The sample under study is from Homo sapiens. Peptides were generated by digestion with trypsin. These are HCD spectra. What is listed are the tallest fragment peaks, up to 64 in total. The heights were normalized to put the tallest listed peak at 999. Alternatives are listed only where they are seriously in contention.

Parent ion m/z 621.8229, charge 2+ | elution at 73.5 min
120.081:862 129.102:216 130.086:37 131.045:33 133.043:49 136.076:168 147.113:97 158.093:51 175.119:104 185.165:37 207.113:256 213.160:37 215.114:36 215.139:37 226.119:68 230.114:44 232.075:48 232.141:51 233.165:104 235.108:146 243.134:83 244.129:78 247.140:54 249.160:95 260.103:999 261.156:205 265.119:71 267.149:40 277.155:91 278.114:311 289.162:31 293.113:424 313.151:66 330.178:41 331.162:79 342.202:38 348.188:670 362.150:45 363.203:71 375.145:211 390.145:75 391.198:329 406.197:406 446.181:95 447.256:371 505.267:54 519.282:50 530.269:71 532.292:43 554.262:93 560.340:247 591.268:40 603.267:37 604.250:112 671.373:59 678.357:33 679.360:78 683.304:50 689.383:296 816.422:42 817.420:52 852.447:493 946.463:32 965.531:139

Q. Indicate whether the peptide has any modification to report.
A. Yes, list carbamylation on the N-terminus.

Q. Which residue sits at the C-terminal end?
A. Residue: lysine (K).

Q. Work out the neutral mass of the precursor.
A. Taking the proton mass 1.00728 off the m/z and then multiplying by 2 gives 1241.631 Da.

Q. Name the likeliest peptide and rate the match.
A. [Carbamyl]-SFLYEIVSNK [firm, 99%]

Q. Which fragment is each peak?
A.
120.081 Imm-F
129.102 y1-H2O
130.086 y1-NH3
131.045 b1
136.076 Imm-Y
147.113 y1
185.165 internal-IV-CO
213.160 internal-IV
215.139 internal-EI-CO
243.134 internal-EI
244.129 y2-NH3
249.160 internal-LY-CO
260.103 b2-H2O
261.156 y2
265.119 internal-YE-CO
277.155 internal-LY
278.114 b2
293.113 internal-YE
330.178 y3-H2O
331.162 y3-NH3
342.202 internal-EIV
348.188 y3
363.203 a3
391.198 b3
406.197 internal-LYE
447.256 y4
505.267 internal-YEIV
519.282 internal-LYEI
554.262 b4
560.340 y5
671.373 y6-H2O
683.304 b5
689.383 y6
852.447 y7
965.531 y8

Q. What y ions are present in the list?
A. y1, y2, y3, y4, y5, y6, y7 and y8.